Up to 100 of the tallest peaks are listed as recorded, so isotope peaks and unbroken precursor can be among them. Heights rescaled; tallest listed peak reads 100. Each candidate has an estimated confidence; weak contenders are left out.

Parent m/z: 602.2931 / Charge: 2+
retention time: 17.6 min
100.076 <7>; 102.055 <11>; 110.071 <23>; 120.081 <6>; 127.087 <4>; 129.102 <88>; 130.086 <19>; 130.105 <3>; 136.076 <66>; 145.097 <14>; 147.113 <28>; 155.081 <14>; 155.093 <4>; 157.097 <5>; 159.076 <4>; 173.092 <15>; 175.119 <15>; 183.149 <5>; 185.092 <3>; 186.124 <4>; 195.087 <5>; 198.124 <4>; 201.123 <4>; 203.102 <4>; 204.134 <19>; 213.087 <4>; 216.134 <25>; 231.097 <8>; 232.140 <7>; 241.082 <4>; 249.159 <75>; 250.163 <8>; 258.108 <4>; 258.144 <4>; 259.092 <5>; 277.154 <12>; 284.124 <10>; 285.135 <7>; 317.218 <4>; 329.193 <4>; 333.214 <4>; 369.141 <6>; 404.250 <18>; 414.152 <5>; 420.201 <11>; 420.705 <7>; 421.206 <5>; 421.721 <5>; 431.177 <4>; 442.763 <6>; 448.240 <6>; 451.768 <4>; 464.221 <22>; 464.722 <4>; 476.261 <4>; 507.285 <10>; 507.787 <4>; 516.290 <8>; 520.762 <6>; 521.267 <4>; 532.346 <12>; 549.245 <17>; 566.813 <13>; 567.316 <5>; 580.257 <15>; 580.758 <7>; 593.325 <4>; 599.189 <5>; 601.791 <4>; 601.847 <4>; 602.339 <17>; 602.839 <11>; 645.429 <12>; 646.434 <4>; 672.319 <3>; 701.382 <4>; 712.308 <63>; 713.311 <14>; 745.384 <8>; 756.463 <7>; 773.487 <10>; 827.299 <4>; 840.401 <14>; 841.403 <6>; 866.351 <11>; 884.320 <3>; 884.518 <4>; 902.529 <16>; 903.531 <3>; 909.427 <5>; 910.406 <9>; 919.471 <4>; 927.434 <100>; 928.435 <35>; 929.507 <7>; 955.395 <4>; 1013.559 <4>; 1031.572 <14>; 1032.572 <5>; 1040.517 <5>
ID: YISKYEMNR
Reliability: 0.99
Modified residues: none
Molecular formula: C53H82N14O16S
Mass error: -3.1 ppm
Matched intensity: 42%
Protein match: Complement C3 (C3, Q2UVX4)
Position in protein: 1427-1435
Species: Bos taurus
Neutral mass: 1202.572 Da
Order not fixed by the main ion series: M7-N8
Ion assignments:
102.055	E immonium
136.076	Y immonium
175.119	y1
249.159	a2
250.163	a2 iso1
277.154	b2
420.201	y3
421.206	internal KYE
464.221	y7^2
464.722	y7^2 iso1
520.762	y8^2
521.267	y8^2 iso1
549.245	y4
712.308	y5
713.311	y5 iso1
840.401	y6
841.403	y6 iso1
909.427	y7-H2O
910.406	y7-NH3
927.434	y7
928.435	y7 iso1
1040.517	y8

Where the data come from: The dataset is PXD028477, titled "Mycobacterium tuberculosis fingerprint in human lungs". The study's record names Homo sapiens and Mycobacterium tuberculosis H37Rv. Proteins were subjected to digestion with trypsin. Analysis was carried out on Q Exactive HF-X.